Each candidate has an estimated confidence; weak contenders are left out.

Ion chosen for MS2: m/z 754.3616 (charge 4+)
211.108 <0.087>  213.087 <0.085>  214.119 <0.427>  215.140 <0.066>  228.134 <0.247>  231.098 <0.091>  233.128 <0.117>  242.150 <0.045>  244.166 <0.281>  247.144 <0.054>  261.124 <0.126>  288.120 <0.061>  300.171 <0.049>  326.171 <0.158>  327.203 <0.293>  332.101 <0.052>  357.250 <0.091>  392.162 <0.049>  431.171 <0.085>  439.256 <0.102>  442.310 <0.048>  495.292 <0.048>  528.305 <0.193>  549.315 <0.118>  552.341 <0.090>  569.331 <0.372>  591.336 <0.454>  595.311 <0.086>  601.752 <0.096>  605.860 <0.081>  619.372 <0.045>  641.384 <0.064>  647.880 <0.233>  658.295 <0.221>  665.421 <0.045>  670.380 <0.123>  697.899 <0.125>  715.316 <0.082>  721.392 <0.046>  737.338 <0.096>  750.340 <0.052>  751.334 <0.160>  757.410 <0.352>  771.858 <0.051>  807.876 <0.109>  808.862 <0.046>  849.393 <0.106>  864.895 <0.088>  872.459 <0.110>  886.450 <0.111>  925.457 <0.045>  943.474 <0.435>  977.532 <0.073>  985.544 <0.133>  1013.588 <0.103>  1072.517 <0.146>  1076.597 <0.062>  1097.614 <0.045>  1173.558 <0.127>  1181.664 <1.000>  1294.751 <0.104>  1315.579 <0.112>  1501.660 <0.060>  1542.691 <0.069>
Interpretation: INPYMSSPC(+57.02)HIELWLTEGESTPDLPK - very strong, 99%
Mods: carbamidomethylation on C9; Chemical formula: C134H204N32O43S2; Monoisotopic mass: 3013.4201 Da; Intensity explained: 33%; Bonds covered: 13 of 25; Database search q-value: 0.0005; Protein match: Large ribosomal subunit protein uL22 (PSYICH_LOCUS4508, A0A9P0G846); Residues: 136-161; Species: Psylliodes chrysocephalus; Order not fixed by the main ion series: I1-N2, P3-E12, P22-D23, P25-K26
What each peak is:
211.108 <0.087>[b2-NH3+]  213.087 <0.085>[?]  214.119 <0.427>[?]  215.140 <0.066>[?]  228.134 <0.247>[b2+]  231.098 <0.091>[?]  233.128 <0.117>[?]  242.150 <0.045>[?]  244.166 <0.281>[y2+]  247.144 <0.054>[?]  261.124 <0.126>[?]  288.120 <0.061>[internal-TEG]  300.171 <0.049>[?]  326.171 <0.158>[internal-PDL]  327.203 <0.293>[?]  332.101 <0.052>[?]  357.250 <0.091>[y3+]  392.162 <0.049>[internal-PYM]  431.171 <0.085>[?]  439.256 <0.102>[?]  442.310 <0.048>[?]  495.292 <0.048>[?]  528.305 <0.193>[?]  549.315 <0.118>[?]  552.341 <0.090>[?]  569.331 <0.372>[y5+]  591.336 <0.454>[?]  595.311 <0.086>[?]  601.752 <0.096>[?]  605.860 <0.081>[?]  619.372 <0.045>[?]  641.384 <0.064>[?]  647.880 <0.233>[?]  658.295 <0.221>[?]  665.421 <0.045>[?]  670.380 <0.123>[y6+]  697.899 <0.125>[?]  715.316 <0.082>[b12++]  721.392 <0.046>[?]  737.338 <0.096>[?]  750.340 <0.052>[?]  751.334 <0.160>[?]  757.410 <0.352>[y7+]  771.858 <0.051>[b13++]  807.876 <0.109>[?]  808.862 <0.046>[?]  849.393 <0.106>[?]  864.895 <0.088>[b14++]  872.459 <0.110>[?]  886.450 <0.111>[y8+]  925.457 <0.045>[y9-H2O+]  943.474 <0.435>[y9+]  977.532 <0.073>[?]  985.544 <0.133>[?]  1013.588 <0.103>[?]  1072.517 <0.146>[y10+]  1076.597 <0.062>[?]  1097.614 <0.045>[?]  1173.558 <0.127>[y11+]  1181.664 <1.000>[?]  1294.751 <0.104>[?]  1315.579 <0.112>[?]  1501.660 <0.060>[?]  1542.691 <0.069>[?]

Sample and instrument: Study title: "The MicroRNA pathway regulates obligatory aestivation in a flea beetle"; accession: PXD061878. The analysed material came from Psylliodes chrysocephalus. Recorded for this sample: material: whole body, adult females (pool of 4). Enzyme used for proteolysis: trypsin. For these measurements the instrument was Q Exactive and fragmentation was done by HCD.